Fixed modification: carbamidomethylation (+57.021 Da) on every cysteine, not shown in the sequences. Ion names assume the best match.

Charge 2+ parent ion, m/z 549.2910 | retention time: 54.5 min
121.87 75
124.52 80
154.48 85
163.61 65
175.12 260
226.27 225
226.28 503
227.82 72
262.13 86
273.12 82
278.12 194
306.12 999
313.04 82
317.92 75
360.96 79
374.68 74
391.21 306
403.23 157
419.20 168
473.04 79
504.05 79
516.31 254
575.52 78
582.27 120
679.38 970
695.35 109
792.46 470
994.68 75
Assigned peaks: {"175.12": "y1 +R", "403.23": "y3 +LD", "516.31": "y4 +L", "679.38": "y5 +Y", "792.46": "y6 +I", "306.12": "b3 +(-18.01)-EGH", "419.20": "b4 +I", "582.27": "b5 +Y", "695.35": "b6 +L", "273.12": "y2-NH3", "278.12": "a3", "391.21": "a4"}
Best candidate: (-18.01)-EGHIYLLDR (75%) / another sequence or form (25%)

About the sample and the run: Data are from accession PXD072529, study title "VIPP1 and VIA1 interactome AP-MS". Organisms in this study: Synechocystis sp. PCC 6803 and Chlamydomonas reinhardtii. The sample: extract: co-immunoprecipitation eluate, in-gel trypsin digest. Enzyme used for proteolysis: trypsin. Fragmentation was done with HCD.